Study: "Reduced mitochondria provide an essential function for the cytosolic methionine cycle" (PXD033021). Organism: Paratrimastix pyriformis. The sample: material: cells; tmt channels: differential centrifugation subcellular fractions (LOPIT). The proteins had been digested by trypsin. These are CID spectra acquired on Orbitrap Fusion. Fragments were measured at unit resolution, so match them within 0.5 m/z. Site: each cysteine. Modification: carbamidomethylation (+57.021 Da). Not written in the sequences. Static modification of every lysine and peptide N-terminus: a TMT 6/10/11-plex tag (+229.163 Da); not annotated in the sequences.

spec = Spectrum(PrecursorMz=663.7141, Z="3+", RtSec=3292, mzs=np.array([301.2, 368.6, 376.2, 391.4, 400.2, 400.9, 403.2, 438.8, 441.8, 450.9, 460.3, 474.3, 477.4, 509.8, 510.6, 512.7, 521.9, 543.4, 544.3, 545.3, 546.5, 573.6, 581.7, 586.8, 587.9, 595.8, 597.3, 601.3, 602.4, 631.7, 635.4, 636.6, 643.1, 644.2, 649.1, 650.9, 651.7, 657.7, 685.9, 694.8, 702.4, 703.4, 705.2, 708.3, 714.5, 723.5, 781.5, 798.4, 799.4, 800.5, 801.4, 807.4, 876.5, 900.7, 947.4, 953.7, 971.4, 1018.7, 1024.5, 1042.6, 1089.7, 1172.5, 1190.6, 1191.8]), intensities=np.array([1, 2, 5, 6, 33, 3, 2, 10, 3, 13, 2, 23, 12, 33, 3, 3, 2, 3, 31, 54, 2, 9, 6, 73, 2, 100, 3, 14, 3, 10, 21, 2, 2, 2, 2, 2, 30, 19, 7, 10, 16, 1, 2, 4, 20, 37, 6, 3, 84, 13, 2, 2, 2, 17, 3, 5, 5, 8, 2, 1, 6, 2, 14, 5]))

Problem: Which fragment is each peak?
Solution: 376.2 (y1); 400.2 (y6^2); 438.8 (b7^2); 450.9 (y7^2); 474.3 (b8^2); 477.4 (y8-H2O^2); 509.8 (b9^2); 512.7 (y9-H2O^2); 544.3 (y3); 545.3 (b10^2); 586.8 (b11-H2O^2); 595.8 (b11^2); 601.3 (y4); 602.4 (y4 iso1); 635.4 (b12-H2O^2); 657.7 (prec-H2O^3); 685.9 (b13-H2O^2); 694.8 (b13^2); 702.4 (y5); 703.4 (y5 iso1); 708.3 (b5); 714.5 (b14-H2O^2); 723.5 (b14^2); 781.5 (y6-H2O); 798.4 (b16-H2O^2); 799.4 (y6); 800.5 (y6 iso1); 900.7 (y7); 947.4 (b8); 971.4 (y8); 1018.7 (b9); 1024.5 (y9-H2O); 1042.6 (y9); 1089.7 (b10); 1172.5 (b11-H2O); 1190.6 (b11); 1191.8 (b11 iso1)

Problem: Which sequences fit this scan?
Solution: HANVGPAAAATPTGPAK - near certain

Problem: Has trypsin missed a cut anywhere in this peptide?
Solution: No, none.

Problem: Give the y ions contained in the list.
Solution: y1, y3, y4, y5, y6, y7, y8 and y9.

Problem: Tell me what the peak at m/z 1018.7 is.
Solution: m/z 1018.7, ion b9, the first 9 residues (HANVGPAAA), charge 1+.